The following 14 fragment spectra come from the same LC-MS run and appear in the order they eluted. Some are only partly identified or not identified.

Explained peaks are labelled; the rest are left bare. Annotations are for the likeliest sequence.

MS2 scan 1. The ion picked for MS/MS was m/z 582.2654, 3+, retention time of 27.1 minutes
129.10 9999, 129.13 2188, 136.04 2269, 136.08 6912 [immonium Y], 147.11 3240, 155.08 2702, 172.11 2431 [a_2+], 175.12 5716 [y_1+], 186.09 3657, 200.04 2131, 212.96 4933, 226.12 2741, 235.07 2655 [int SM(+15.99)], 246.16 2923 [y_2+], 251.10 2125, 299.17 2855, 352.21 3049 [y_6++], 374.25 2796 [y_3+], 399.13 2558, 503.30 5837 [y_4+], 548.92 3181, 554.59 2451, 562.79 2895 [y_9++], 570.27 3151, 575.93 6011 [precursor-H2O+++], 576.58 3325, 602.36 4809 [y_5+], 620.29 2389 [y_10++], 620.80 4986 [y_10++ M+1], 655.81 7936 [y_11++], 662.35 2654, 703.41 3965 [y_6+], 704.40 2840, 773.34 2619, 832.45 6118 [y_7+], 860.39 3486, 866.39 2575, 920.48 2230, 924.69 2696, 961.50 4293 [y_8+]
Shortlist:
1. QASM(+15.99)ADYEETVEKAR with an M+1 precursor - confident, 98%
Explained intensity: 51%
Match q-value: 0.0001

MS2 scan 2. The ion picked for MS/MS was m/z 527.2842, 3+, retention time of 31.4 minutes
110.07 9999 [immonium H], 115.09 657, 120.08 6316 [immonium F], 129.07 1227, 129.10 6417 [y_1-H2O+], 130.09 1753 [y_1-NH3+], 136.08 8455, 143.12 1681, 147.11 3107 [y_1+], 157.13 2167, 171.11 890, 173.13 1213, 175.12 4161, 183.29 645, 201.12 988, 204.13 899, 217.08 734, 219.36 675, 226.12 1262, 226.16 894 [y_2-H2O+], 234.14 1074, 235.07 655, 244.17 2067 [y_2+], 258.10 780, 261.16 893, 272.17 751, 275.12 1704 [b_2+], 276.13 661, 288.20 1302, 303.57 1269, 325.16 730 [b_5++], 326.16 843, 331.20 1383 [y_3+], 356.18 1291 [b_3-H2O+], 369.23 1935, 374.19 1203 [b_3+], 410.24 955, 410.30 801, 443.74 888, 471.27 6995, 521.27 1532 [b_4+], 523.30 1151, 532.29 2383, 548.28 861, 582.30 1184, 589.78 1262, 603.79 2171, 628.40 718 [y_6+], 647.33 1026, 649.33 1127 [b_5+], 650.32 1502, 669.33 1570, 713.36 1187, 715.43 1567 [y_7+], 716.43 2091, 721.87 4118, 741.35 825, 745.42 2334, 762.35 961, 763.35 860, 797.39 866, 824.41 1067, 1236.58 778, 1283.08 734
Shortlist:
1. HHVFQNTSAILSPK with an M+1 precursor - confident, 98%
Explained intensity: 36%
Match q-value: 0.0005

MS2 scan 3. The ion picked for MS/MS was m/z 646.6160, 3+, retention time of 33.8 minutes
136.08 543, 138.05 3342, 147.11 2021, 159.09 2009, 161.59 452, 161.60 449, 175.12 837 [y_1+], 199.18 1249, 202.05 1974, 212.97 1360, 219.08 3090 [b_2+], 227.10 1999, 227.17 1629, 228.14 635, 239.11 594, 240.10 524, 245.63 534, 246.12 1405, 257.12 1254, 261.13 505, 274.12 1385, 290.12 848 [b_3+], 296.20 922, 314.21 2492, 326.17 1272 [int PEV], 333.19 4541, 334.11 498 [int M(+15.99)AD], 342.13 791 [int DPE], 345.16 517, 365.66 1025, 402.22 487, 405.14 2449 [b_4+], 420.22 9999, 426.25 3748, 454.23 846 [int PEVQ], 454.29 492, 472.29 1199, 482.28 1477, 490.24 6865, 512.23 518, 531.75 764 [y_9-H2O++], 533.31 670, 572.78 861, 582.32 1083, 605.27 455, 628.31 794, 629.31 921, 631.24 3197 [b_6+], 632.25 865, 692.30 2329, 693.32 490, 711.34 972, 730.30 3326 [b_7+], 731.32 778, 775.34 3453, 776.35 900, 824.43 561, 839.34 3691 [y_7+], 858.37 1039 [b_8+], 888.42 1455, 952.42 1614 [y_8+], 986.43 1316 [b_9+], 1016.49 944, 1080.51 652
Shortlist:
1. AM(+15.99)ADPEVQQIMSDPAM(+31.99)R - possible, 45%
2. AM(+15.99)ADPEVQQIM(+31.99)SDPAMR - possible, 40%
The fragments leave the site open.

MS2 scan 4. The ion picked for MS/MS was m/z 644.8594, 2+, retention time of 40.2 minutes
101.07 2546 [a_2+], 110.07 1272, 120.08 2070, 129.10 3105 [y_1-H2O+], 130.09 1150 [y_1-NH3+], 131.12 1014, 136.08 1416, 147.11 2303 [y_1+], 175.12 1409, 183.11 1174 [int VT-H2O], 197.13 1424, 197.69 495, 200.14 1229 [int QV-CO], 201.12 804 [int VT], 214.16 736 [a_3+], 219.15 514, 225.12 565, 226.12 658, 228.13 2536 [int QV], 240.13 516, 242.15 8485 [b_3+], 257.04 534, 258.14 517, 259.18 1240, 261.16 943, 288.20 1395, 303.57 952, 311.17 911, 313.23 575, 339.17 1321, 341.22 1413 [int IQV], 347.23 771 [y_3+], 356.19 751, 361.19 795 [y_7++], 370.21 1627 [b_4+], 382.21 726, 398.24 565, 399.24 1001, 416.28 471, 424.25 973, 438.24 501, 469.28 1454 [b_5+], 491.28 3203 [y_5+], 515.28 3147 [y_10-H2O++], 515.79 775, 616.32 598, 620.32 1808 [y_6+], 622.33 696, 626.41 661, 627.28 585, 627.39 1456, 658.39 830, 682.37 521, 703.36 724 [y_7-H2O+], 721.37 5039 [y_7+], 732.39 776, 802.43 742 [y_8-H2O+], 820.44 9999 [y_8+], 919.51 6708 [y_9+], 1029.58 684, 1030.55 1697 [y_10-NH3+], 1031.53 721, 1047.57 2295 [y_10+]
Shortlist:
1. GAIQVVTQ(+0.98)GSSLK - confident, 99%
Explained intensity: 66%
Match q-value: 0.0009

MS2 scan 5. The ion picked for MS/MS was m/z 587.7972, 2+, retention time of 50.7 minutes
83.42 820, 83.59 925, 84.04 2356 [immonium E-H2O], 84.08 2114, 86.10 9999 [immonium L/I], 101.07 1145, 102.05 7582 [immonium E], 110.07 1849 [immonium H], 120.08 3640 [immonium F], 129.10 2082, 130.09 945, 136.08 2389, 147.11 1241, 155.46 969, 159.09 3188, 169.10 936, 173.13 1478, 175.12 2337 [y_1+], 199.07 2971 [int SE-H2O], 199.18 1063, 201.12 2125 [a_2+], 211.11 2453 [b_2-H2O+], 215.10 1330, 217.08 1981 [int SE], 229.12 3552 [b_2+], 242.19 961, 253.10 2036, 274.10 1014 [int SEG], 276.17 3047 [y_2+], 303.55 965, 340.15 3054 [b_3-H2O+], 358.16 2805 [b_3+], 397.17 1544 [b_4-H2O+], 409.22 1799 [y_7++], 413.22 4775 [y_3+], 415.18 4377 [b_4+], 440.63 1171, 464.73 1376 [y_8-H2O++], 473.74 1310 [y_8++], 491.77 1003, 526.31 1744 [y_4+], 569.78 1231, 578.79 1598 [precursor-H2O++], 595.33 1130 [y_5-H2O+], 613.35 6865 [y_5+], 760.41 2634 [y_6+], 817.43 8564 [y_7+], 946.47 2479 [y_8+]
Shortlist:
1. (+27.99)-LSEGFSIHTR - probable, 90%
Explained intensity: 76%
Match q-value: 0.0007

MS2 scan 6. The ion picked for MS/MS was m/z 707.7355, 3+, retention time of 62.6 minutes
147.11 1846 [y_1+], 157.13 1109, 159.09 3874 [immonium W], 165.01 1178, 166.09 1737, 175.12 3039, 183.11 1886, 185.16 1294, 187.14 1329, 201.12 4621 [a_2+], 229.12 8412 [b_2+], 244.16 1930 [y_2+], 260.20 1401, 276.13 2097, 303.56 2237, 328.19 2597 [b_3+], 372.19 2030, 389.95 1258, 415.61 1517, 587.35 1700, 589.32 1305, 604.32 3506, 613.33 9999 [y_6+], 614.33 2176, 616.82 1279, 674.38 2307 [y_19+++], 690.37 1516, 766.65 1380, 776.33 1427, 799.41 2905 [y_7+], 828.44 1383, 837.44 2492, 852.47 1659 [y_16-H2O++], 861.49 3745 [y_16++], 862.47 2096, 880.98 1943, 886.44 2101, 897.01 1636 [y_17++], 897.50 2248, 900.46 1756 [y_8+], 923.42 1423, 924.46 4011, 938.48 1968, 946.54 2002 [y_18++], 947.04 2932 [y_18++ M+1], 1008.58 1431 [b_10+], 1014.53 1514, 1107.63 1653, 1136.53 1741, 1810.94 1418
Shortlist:
1. VEVAPGRVVTVLTWPGTNPK with an M+1 precursor - confident, 99%
Explained intensity: 46%
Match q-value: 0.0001

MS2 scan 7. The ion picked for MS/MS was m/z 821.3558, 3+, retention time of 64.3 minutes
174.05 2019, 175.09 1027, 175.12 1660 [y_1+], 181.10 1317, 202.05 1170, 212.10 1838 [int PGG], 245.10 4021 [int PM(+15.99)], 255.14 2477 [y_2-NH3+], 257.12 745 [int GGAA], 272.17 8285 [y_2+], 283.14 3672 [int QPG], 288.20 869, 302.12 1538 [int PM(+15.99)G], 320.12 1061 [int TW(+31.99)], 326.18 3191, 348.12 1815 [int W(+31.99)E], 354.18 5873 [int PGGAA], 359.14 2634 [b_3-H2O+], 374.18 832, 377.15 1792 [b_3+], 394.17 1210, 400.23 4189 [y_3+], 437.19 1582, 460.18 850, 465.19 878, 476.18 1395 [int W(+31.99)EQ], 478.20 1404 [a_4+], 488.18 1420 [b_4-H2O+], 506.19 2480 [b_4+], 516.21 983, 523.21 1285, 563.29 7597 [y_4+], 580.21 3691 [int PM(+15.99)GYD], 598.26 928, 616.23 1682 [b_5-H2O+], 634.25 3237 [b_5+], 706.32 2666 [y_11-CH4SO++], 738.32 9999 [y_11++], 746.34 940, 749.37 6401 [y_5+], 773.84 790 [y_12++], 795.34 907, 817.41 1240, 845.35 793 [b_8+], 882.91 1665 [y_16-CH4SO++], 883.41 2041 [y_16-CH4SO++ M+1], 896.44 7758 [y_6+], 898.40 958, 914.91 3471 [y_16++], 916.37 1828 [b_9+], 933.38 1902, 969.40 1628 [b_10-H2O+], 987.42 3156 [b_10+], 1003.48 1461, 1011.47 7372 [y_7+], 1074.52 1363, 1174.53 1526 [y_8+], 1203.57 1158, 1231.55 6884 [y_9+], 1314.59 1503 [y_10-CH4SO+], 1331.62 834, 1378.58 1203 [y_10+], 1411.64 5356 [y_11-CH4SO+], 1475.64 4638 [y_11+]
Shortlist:
1. GTW(+31.99)EQPGGAAPM(+15.99)GYDFWYQPR - probable, 85%
Explained intensity: 82%
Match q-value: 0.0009

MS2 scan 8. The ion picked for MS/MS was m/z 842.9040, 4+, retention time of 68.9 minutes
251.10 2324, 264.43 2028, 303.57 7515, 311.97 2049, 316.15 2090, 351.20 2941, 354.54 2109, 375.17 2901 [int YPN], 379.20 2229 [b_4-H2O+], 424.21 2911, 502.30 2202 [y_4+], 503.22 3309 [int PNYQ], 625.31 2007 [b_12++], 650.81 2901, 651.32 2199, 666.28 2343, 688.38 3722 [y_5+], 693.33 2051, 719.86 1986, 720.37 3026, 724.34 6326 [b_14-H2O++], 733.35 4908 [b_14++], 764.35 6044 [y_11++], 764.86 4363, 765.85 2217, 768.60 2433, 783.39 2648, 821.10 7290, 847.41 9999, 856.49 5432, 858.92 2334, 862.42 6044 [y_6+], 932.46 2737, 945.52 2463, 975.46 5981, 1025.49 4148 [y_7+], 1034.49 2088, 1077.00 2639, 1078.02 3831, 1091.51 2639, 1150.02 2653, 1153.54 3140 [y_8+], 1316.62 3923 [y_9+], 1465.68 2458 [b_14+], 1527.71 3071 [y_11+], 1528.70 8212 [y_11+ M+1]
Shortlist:
1. EGPIVIHTDEASSEVLYPNYQYC(+71.04)WNLQK with an M+1 precursor - probable, 90%
Explained intensity: 39%
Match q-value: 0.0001

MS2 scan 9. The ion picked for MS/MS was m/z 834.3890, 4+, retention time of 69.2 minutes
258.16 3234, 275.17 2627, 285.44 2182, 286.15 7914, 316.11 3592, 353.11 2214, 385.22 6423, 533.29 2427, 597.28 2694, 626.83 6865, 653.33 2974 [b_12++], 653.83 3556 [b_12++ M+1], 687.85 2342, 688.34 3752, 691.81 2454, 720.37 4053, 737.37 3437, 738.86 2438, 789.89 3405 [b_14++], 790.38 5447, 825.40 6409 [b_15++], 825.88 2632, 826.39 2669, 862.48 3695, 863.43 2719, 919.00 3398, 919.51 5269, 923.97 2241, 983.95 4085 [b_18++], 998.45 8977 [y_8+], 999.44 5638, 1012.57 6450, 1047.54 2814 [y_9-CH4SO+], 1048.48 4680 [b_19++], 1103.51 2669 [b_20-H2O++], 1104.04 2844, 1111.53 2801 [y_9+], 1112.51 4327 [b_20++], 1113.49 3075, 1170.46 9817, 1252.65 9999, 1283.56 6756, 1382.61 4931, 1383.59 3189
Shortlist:
1. AAAADHRQELIEC(+71.04)VAN(+0.98)SDEQLGEM(+15.99)FLEEK - likely, 75%
2. AAAADHRQ(+0.98)ELIEC(+71.04)VANSDEQLGEM(+15.99)FLEEK - unlikely, 5%
The fragments leave the site open.

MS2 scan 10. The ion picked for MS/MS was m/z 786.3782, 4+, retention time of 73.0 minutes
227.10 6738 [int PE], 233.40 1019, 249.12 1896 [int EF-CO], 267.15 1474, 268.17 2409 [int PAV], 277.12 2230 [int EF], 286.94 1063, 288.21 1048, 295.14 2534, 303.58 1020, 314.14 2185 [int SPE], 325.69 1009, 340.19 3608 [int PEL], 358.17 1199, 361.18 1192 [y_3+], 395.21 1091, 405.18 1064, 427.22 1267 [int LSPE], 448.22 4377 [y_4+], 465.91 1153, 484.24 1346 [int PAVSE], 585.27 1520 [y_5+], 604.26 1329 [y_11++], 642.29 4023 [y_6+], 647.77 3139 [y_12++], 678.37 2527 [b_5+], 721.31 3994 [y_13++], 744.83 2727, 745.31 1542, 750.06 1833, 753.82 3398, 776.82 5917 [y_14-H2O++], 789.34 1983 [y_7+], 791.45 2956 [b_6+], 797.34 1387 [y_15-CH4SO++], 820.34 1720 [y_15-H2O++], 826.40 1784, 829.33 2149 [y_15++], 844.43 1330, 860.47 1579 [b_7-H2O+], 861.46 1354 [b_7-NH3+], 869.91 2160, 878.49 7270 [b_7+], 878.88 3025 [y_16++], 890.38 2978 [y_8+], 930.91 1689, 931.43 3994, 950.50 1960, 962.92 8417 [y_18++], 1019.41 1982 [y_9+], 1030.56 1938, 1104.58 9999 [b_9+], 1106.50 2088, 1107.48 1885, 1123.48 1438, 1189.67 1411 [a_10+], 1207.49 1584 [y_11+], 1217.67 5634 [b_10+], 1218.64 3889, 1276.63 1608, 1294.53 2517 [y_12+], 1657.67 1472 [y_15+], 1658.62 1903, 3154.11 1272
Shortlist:
1. FRLNFLSPELPAVSEFSTSETM(+15.99)GHSADR with an M+1 precursor - confident, 99%
Explained intensity: 68%
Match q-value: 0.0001

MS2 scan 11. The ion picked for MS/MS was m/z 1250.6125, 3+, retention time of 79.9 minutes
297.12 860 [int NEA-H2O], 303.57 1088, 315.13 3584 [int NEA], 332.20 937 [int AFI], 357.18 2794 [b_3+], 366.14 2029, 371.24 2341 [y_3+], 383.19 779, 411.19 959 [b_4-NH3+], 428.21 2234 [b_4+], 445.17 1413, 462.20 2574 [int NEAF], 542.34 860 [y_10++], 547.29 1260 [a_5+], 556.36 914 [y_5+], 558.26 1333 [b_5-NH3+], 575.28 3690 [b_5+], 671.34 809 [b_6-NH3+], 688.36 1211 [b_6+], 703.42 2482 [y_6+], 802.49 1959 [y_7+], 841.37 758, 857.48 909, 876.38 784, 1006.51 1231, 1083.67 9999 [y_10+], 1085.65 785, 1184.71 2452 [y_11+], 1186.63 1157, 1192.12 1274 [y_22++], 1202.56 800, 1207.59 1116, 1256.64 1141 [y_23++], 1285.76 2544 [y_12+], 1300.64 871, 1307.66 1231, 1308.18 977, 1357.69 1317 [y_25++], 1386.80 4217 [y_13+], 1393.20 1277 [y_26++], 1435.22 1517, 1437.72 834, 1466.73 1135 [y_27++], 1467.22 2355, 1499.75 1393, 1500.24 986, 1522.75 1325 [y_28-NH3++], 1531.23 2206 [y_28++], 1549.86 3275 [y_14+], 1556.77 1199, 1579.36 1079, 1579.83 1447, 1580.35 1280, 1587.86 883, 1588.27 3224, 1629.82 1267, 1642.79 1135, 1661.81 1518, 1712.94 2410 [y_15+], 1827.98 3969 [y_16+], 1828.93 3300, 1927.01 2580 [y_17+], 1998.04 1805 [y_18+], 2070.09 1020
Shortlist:
1. INEAFIEM(+15.99)ATTEDAQAAVDYYTTTPALVFGKPVR with an M+1 precursor - likely, 65%

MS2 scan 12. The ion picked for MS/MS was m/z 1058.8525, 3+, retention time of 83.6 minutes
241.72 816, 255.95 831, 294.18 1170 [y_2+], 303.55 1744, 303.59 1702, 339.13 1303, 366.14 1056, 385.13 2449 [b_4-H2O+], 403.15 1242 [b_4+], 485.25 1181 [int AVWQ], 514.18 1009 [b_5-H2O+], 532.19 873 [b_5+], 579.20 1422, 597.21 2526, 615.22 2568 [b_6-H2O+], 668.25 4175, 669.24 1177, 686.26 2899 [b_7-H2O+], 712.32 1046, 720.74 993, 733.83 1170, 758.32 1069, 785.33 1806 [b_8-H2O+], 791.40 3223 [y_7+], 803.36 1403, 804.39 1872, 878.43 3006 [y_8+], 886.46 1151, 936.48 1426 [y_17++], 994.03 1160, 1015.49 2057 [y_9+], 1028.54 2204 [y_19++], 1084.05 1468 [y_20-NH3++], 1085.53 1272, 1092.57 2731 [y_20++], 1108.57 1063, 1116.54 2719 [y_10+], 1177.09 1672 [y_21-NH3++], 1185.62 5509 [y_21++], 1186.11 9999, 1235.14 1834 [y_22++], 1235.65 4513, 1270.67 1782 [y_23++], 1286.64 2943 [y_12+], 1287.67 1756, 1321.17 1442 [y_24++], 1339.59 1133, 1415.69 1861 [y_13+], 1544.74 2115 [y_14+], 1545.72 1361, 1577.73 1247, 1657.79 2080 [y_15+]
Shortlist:
1. ETGDETAVWQALTLLEEGLTHSPSNAQFK with an M+2 precursor - confident, 99%
Explained intensity: 53%
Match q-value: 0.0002

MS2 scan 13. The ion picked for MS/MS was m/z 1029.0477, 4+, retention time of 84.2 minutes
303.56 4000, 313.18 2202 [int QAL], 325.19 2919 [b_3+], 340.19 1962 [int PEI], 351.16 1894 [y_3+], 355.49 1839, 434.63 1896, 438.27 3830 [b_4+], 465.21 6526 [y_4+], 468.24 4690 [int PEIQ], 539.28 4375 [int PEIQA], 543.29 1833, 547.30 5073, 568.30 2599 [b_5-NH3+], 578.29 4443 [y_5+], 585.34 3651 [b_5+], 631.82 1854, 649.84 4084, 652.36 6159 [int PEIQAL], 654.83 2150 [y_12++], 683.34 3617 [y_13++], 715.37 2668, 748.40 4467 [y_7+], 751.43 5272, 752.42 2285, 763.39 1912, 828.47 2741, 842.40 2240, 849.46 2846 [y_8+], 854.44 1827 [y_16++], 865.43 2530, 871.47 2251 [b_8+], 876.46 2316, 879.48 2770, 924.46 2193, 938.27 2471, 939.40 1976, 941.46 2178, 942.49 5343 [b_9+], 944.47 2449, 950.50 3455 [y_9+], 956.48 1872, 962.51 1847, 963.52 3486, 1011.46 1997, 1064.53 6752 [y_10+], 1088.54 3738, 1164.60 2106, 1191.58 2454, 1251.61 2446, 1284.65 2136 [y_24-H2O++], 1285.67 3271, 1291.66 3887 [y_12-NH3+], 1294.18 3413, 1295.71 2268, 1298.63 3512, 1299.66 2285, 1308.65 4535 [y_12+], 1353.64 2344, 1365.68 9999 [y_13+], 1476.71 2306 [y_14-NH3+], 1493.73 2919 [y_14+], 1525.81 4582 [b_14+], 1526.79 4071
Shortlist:
1. INPLFTGQALQENVPEIQALVQTLQGPFNTTGLLNM(+15.99)GK with an M+2 precursor - likely, 80%

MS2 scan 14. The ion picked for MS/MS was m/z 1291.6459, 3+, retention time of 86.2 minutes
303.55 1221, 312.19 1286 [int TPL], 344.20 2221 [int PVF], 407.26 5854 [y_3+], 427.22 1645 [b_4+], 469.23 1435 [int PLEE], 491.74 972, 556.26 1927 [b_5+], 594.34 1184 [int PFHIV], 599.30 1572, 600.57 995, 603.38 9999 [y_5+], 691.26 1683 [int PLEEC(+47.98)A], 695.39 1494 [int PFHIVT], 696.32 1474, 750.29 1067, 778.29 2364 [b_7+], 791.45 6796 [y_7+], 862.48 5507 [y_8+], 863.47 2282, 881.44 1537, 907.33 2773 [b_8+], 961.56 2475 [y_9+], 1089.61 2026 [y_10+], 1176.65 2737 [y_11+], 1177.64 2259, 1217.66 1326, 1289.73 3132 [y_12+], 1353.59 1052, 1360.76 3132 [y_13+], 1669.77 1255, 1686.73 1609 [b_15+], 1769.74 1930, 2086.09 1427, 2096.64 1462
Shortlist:
1. SPLEEC(+47.98)AEGEPFHIVTPLLESWALSQVAGMPVFLK - possible, 40%

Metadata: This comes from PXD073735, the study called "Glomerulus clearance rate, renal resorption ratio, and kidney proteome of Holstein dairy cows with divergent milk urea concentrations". Derived from Bos taurus. Conditions of this sample: strain: German Holstein; material: kidney cortex and medulla; medium: total mixed ration, 15% crude protein. The proteins underwent trypsin digestion. Mass spectrometer used: Q Exactive HF.